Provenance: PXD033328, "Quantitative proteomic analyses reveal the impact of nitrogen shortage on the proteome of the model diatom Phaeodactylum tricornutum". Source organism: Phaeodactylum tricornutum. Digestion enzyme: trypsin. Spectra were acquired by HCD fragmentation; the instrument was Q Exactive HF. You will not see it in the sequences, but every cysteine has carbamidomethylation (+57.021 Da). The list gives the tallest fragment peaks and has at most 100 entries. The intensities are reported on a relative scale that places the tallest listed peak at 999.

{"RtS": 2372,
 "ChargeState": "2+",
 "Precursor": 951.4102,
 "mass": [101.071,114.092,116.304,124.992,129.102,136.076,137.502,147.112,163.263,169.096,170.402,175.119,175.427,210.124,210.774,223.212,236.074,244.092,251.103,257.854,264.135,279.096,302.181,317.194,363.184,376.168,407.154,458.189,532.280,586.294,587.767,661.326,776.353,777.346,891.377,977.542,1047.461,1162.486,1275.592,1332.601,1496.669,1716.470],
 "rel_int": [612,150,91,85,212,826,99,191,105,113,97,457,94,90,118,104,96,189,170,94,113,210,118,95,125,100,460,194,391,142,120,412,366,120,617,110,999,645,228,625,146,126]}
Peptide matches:
- YDQYGLDGVDDESGAAAR | 99%
Modifications: none; Share of listed intensity explained: 70%; Cleavages seen: 12 of 17; Source protein: J domain-containing protein (PHATRDRAFT_38015, B7G4P7); Order not fixed by the main ion series: Y1-D2, G8-V9, S13-A15
Peak labels: {"1047.461": "y11", "136.076": "imm. Y", "1162.486": "y12", "1332.601": "y14", "891.377": "y9", "101.071": "imm. Q", "407.154": "b3", "175.119": "y1", "661.326": "y7", "532.280": "y6", "776.353": "y8", "1275.592": "y13", "279.096": "b2", "244.092": "int. DQ", "251.103": "a2", "317.194": "y3"}